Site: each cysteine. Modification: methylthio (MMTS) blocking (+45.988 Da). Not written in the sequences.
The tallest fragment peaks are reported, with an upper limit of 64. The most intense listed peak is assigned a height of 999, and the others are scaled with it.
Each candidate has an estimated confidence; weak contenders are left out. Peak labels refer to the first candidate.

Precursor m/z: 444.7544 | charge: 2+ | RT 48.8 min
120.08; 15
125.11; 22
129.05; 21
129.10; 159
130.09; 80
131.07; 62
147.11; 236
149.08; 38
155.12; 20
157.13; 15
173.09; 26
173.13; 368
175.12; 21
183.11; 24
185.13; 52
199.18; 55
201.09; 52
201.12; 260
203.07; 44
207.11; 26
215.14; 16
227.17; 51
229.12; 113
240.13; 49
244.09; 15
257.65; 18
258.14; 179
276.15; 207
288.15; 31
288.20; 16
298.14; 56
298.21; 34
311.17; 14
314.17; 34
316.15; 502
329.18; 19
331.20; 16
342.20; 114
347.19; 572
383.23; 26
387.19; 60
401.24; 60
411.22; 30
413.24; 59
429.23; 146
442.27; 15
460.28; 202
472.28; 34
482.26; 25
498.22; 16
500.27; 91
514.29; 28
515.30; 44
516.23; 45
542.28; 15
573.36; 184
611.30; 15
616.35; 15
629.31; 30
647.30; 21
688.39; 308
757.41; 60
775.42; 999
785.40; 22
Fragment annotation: 129.10 y1-H2O | 130.09 y1-NH3 | 147.11 y1 | 157.13 internal IA-CO | 173.09 internal AE-CO | 173.13 a2 | 183.11 b2-H2O | 185.13 internal IA | 199.18 internal LI-CO | 201.09 internal AE | 201.12 b2 | 203.07 internal SD | 227.17 internal LI | 229.12 internal DL | 258.14 y2-H2O | 276.15 y2 | 288.15 a3 | 298.14 b3-H2O | 298.21 internal LIA | 314.17 internal IAE | 316.15 b3 | 329.18 y3-H2O | 342.20 internal DLI | 347.19 y3 | 401.24 a4 | 411.22 b4-H2O | 413.24 internal DLIA | 429.23 b4 | 442.27 y4-H2O | 460.28 y4 | 573.36 y5 | 688.39 y6 | 757.41 y7-H2O | 775.42 y7
Suggested sequence: ISDLIAEK [99%]
Chemical formula: C39H69N9O14
Precursor mass error: -2.4 ppm
Share of listed intensity explained: 86%
Bond coverage: 7 of 7
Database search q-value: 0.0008
Residues the ladder does not order: none

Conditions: Sample origin: Marchantia polymorpha. Peptides were produced with trypsin as the protease. Fragmentation: HCD; instrument: Orbitrap Exploris 480.